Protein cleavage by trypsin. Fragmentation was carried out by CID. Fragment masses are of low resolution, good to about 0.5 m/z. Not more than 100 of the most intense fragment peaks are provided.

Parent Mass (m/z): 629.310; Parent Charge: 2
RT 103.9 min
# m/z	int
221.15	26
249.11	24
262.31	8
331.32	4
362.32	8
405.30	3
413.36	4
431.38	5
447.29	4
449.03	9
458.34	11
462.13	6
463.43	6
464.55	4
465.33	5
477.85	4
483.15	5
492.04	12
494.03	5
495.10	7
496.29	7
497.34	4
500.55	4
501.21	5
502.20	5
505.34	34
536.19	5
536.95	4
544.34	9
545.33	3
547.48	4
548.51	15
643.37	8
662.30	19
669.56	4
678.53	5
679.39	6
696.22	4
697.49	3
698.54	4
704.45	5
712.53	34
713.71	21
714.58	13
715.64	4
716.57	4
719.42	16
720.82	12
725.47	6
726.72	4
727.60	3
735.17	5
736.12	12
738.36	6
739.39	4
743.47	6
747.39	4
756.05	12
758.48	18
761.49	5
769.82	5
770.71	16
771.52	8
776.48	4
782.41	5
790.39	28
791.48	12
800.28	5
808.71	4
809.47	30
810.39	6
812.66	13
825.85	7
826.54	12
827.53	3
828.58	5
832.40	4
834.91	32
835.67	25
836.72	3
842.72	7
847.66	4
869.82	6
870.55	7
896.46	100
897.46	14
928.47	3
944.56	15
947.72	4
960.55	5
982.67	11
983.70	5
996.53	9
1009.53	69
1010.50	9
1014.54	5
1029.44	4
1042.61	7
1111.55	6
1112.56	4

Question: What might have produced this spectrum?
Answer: TFISFM[Oxidation]GPVDK - confident, 99%

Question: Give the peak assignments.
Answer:
- 262.31: y2 +DK
- 458.34: y4 +PV
- 662.30: y6 +M[Oxidation]G
- 809.47: y7 +F
- 896.46: y8 +S
- 449.03: y8++
- 1009.53: y9 +I
- 505.34: y9++
- 249.11: b2 +TF
- 362.32: b3 +I
- 743.47: b6 +SFM[Oxidation]
- 897.46: b8 +GP
- 996.53: b9 +V
- 1111.55: b10 +D
- 782.41: b7-H2O
- 221.15: a2
- 810.39: y7 iso1
- 1010.50: y9 iso1
- 1112.56: b10 iso1